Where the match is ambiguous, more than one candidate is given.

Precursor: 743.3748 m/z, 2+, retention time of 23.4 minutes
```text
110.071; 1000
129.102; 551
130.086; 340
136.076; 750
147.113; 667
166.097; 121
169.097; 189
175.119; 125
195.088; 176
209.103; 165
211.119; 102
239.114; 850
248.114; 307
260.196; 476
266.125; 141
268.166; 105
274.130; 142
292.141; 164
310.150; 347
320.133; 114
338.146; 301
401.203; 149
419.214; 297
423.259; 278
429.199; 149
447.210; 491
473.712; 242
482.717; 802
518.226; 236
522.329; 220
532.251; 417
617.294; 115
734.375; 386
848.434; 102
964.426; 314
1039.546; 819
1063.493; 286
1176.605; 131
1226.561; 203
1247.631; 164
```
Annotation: 147.113 -> y1, 260.196 -> y2, 423.259 -> y3, 522.329 -> y4, 1039.546 -> y9, 1176.605 -> y10, 1247.631 -> y11, 239.114 -> b2, 310.150 -> b3, 447.210 -> b4, 964.426 -> b9, 482.717 -> b9 2+, 1063.493 -> b10, 532.251 -> b10 2+, 1226.561 -> b11, 129.102 -> y1-H2O, 130.086 -> y1-NH3, 292.141 -> b3-H2O, 429.199 -> b4-H2O, 473.712 -> b9-H2O 2+, 211.119 -> a2, 419.214 -> a4, 734.375 -> prec-H2O 2+, 209.103 -> internal AH, 518.226 -> internal PTGFD, 617.294 -> internal PTGFDV, 110.071 -> immonium H, 136.076 -> immonium Y
Sequences that fit:
- HTAHPTGFDVYLK (confidence 0.99)
Formula: C69H100N18O19 | Monoisotopic mass: 1484.7412 Da | Mass error: -4.1 ppm | Intensity explained: 85% | Protein match: DNA phosphorothioation-dependent restriction protein DptF (dptF, E2D683) | Protein's organism: Salmonella enterica | Residues whose order the peaks leave open: H1-T2, P5-D9

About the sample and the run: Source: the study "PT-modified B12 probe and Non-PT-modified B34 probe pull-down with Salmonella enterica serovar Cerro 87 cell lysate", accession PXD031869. Derived from Salmonella enterica subsp. enterica serovar Cerro. Sample details: strain: Cerro 87; material: cell lysate pull-down; medium: LB; treatment: PT-modified DNA probe B12 pull-down. Proteins were cut into peptides with trypsin. Instrument | Q Exactive.